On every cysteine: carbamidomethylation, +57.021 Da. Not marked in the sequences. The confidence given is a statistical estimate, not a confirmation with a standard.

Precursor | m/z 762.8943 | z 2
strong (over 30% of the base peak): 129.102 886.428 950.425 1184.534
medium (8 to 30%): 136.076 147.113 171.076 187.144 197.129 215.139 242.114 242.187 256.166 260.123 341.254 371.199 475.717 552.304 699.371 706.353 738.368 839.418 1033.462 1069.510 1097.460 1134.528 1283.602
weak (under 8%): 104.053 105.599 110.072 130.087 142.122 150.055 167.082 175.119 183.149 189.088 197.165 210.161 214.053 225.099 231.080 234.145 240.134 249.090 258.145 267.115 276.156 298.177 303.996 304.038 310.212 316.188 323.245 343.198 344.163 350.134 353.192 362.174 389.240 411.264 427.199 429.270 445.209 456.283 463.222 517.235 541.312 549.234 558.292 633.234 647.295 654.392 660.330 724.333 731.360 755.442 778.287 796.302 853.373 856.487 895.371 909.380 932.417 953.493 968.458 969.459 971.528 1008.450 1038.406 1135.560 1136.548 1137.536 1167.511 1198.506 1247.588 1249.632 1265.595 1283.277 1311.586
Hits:
#1 IKVN[Deamidated]TETGEYLEK | 0.99
Chemical formula: C67H109N15O25
Matched intensity: 40%
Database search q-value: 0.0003
Species: Helicobacter cinaedi
Order not shown by the fragments: G8-E9
Annotated peaks: 129.102 -> y1-H2O, 130.087 -> y1-NH3, 136.076 -> immonium Y, 147.113 -> y1, 242.187 -> b2, 258.145 -> y2-H2O, 276.156 -> y2, 323.245 -> b3-H2O, 341.254 -> b3, 343.198 -> int. KVN[Deamidated], 350.134 -> int. GEY, 389.240 -> y3, 456.283 -> b4, 463.222 -> int. GEYL, 552.304 -> y4, 706.353 -> y12++, 738.368 -> y6, 839.418 -> y7, 968.458 -> y8, 1069.510 -> y9, 1136.548 -> b10, 1167.511 -> y10-NH3, 1184.534 -> y10, 1249.632 -> b11, 1265.595 -> y11-H2O, 1283.602 -> y11

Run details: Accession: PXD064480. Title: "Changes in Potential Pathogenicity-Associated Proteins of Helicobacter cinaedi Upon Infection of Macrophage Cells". Sample species: Helicobacter cinaedi CCUG 18818 = ATCC BAA-847. Conditions of this sample: strain: ATCC BAA-847. Digest: trypsin. Instrument | Q Exactive HF.